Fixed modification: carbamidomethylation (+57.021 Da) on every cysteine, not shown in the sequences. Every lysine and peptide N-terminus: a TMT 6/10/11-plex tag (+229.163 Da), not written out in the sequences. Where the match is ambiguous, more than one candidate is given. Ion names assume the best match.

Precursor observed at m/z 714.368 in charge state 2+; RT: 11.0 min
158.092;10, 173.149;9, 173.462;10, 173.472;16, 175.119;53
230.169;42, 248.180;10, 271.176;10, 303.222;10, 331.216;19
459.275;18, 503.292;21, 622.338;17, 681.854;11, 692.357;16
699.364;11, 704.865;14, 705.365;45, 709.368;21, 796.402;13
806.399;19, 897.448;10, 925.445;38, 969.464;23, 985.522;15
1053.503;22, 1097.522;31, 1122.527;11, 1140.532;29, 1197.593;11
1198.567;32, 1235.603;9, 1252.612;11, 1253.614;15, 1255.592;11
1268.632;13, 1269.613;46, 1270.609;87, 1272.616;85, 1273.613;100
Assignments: 175.12: y1, 503.29: y4, 806.40: y7, 969.46: y8, 1097.52: y9, 331.22: b1, 459.28: b2, 622.34: b3, 709.37: b4, 796.40: b5, 925.45: b6, 1053.50: b7, 1140.53: b8, 1253.61: b9, 158.09: y1-NH3, 271.18: y2-NH3, 1122.53: b8-H2O, 1235.60: b9-H2O, 303.22: a1, 897.45: a6, 705.37: precursor-H2O²⁺, 230.17: cleaved tag
Interpretation: TQYSSEQSLR
Match confidence: 99%
Modified residues: only the fixed ones | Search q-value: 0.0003 | Precursor neutral mass: 1426.721 Da

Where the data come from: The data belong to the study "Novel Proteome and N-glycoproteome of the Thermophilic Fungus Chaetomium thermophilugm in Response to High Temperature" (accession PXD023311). The analysed material came from Thermochaetoides thermophila. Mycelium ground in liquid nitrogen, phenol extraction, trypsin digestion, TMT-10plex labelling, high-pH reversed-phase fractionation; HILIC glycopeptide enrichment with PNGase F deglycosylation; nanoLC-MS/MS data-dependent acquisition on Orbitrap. Recorded for this sample: strain: CGMCC 3.17990; material: mycelium; medium: CCM medium; time: 3 days growth; temperature: 30, 50 and 55 °C mixed in one TMT set; fraction: 13. Proteins were cut into peptides with trypsin. Instrument = Q Exactive Plus; fragmentation = HCD.